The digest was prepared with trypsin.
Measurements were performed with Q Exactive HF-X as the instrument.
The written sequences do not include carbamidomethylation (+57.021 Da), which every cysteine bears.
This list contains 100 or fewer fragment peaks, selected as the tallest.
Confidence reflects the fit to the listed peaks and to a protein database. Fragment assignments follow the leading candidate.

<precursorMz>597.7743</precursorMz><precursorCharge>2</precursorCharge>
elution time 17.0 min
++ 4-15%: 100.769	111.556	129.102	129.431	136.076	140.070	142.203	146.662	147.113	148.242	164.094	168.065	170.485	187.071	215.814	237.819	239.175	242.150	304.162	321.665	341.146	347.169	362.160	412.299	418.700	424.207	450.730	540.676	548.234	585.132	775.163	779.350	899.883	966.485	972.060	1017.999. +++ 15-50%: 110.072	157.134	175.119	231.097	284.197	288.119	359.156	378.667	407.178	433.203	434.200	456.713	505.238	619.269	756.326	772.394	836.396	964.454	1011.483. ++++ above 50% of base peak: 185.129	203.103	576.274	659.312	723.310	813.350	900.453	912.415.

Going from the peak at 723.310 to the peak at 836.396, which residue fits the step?
The difference is 113.086, which corresponds to leucine or isoleucine (L/I), residue mass 113.084.

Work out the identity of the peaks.
* 175.119 = y1 +R
* 347.169 = y3 +GD
* 434.200 = y4 +S
* 505.238 = y5 +A
* 576.274 = y6 +A
* 723.310 = y7 +M[Oxidation]
* 362.160 = y7++
* 836.396 = y8 +L
* 418.700 = y8++
* 964.454 = y10 +GA
* 231.097 = b2 +TE
* 288.119 = b3 +G
* 359.156 = b4 +A
* 659.312 = y7-CH4SO
* 772.394 = y8-CH4SO
* 900.453 = y10-CH4SO
* 341.146 = b4-H2O
* 203.103 = a2
* 242.150 = int GAL

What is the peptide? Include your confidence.
* TEGALM[Oxidation]AASGDR | 99%
Probably co-isolated: ALVVGHADEER/2 at m/z 598.31, with b2 185.129, b3 284.197, y2 304.162, y3 433.203, y4 548.234, y5 619.269, y6 756.326, y7 813.350, y8 912.415, y9 1011.483